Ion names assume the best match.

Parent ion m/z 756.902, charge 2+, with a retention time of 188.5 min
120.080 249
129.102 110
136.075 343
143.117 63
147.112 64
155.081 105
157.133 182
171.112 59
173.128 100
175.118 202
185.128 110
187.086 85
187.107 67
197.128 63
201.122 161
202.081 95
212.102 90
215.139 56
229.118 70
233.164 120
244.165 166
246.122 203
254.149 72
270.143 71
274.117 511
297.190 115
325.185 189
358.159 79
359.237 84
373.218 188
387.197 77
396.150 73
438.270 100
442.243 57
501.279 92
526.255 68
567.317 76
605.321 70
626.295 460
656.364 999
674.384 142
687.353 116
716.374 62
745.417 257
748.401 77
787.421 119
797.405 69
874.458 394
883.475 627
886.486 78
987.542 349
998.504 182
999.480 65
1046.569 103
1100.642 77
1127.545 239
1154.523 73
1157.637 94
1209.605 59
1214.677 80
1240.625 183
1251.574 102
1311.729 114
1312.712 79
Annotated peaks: 175.118 [y1 +R], 359.237 [y3 +IA], 674.384 [y6 +SID], 745.417 [y7 +A], 373.218 [y7++], 874.458 [y8 +E], 987.542 [y9 +L], 1100.642 [y10 +L], 1157.637 [y11 +G], 1214.677 [y12 +G], 1311.729 [y13 +P], 656.364 [y13++], 202.081 [b2 +SN], 526.255 [b6], 396.150 [b5-NH3], 748.401 [precursor-NH3++], 212.102 [internal PGG], 325.185 [internal PGGL], 438.270 [internal PGGLL]
Peptide call: SNPGGLLEASIDIAR
Estimated probability: 0.99
Mods: none; Calculated monoisotopic mass: 1511.7944 Da; Explained intensity: 37%; Cleavages seen: 10 of 14; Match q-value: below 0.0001; Observed mass: 1511.789 Da; Order not fixed by the main ion series: S1-N2, S10-D12, I13-A14

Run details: Sample details: organism: Synechococcus; treatment: cyanophage infection. Protease used: trypsin. The mass spectrometer used was Q Exactive, with HCD as the fragmentation method.